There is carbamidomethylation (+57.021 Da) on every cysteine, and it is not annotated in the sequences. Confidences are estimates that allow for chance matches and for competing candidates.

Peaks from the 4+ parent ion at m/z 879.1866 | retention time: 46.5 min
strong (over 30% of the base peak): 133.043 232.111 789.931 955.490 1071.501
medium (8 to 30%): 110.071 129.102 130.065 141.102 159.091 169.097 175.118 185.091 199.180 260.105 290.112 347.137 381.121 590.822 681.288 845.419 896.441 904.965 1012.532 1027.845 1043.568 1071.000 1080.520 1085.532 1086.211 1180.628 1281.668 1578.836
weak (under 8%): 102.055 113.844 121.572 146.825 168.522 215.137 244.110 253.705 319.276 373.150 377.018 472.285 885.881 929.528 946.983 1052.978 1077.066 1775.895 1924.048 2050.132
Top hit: CVSSEGEKIEGWELTTEPSLTHNSSGLLSPLR (0.90)
Chemical formula: C150H241N41O54S
Precursor mass error: +2.3 ppm
Intensity explained: 60%
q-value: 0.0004
Protein match: E3 ubiquitin-protein ligase listerin (LTN1, O94822)
Protein positions: 555-586
Protein's organism: Homo sapiens
Measured neutral mass: 3512.717 Da
Order not fixed by the main ion series: C1-V2, S4-L14, T16-E17, P18-L20, S24-L28, S29-L31
Matched peaks: [(102.055, "Imm-E"), (110.071, "Imm-H"), (133.043, "a1"), (159.091, "Imm-W"), (175.118, "y1"), (185.091, "internal PS"), (215.137, "internal LT"), (232.111, "a2"), (260.105, "b2"), (347.137, "b3"), (472.285, "y4"), (590.822, "y11++"), (789.931, "y15++"), (896.441, "y17-NH3++"), (904.965, "y17++"), (929.528, "y9"), (946.983, "y18-NH3++"), (955.490, "y18++"), (1043.568, "y10"), (1085.532, "y30+++"), (1180.628, "y11"), (1281.668, "y12"), (1578.836, "y15")]

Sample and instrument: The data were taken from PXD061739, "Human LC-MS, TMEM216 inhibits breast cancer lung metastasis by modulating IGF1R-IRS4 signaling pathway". The sample was obtained from Homo sapiens. The sample: strain: 293FT; material: cells; genotype: Flag-TMEM216 expression; treatment: Flag pull-down, bait TMEM216; extract: anti-Flag affinity eluate, SDS-PAGE gel band. Protein digestion was performed with trypsin. For these measurements the instrument was Q Exactive and fragmentation was done by HCD.